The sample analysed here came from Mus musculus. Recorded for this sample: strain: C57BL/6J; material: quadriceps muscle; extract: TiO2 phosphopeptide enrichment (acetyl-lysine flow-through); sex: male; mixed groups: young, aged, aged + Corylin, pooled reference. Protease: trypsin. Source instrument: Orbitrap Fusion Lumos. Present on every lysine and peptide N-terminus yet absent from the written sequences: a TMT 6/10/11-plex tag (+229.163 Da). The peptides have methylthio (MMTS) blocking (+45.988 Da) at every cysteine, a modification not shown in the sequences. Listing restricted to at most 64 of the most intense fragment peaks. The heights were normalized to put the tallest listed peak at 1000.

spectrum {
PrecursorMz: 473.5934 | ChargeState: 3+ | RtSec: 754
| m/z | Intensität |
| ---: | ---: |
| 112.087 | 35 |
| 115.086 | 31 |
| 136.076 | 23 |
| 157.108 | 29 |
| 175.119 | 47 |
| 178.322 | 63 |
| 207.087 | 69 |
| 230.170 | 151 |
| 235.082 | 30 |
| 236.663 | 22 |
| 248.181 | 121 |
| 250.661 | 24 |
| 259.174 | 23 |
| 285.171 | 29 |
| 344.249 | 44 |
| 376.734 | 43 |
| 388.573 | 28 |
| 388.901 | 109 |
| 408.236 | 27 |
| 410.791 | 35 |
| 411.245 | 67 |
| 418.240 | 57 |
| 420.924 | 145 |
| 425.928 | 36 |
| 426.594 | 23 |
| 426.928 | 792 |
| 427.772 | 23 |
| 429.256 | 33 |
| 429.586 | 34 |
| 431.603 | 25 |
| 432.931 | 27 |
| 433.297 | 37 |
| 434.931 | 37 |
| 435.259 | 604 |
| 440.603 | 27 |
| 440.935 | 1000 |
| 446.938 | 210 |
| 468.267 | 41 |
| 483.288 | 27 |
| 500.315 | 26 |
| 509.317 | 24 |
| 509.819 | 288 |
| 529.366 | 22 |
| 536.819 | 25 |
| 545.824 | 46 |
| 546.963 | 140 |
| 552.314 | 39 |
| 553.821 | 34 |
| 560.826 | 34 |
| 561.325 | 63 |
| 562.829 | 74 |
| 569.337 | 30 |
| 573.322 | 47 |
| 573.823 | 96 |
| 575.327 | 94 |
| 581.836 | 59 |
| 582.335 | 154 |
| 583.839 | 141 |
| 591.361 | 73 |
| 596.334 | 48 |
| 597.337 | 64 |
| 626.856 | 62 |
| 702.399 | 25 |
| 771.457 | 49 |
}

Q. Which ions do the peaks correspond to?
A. y1 175.119; y4++ 376.734; b2 500.315; b2++ 250.661; y1-H2O 157.108; y5-H3PO4++ 411.245; y6-H3PO4++ 468.267; b2-NH3 483.288; b3-H3PO4 569.337; b3-H3PO4++ 285.171; parent-H3PO4+++ 440.935; imm(R-NH3) 112.087; imm(Y) 136.076; whole tag 230.170

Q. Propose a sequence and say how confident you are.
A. RNS[Phospho]YKGR (95%)